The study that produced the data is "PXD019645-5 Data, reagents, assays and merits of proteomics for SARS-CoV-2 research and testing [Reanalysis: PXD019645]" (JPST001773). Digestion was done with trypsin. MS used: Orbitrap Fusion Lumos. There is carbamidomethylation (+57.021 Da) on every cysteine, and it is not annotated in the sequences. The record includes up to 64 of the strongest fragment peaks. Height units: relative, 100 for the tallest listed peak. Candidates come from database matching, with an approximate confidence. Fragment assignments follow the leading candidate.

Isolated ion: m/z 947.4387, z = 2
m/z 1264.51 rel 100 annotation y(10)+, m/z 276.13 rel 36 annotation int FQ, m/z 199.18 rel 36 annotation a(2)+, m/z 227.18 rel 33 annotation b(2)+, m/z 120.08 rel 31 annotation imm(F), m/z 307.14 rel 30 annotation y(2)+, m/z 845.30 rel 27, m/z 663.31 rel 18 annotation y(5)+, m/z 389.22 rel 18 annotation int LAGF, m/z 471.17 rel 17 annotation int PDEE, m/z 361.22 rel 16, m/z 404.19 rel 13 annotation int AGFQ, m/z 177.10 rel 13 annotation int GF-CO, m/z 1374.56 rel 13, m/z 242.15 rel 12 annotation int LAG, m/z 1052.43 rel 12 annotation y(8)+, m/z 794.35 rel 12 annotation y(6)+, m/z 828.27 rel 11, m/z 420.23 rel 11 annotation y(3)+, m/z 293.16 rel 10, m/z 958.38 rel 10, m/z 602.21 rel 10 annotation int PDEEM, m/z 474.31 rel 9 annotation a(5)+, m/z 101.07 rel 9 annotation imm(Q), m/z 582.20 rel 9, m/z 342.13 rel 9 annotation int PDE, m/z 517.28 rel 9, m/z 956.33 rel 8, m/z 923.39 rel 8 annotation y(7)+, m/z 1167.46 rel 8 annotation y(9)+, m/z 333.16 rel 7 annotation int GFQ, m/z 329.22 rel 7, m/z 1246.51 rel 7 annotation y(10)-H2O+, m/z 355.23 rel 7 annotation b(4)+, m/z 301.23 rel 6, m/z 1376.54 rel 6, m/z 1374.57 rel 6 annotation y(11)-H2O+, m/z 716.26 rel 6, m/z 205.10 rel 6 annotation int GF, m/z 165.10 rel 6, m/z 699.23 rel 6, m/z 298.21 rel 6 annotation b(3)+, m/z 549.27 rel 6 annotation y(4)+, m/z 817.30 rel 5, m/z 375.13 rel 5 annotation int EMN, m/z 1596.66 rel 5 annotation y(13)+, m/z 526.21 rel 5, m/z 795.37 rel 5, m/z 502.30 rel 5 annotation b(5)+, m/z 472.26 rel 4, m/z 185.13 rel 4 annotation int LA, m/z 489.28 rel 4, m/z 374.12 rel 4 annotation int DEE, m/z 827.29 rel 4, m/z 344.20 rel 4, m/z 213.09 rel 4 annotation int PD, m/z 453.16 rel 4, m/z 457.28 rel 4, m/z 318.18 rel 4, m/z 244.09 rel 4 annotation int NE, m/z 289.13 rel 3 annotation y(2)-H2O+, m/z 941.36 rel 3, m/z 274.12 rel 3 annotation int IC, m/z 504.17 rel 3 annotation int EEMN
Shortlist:
#1 ILAGFQPDEEMNEICK 99%
Modified residues: only the fixed ones | Error: -1.0 ppm | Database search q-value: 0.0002 | Measured neutral mass: 1892.863 Da | Stretches of unproven order: C15-K16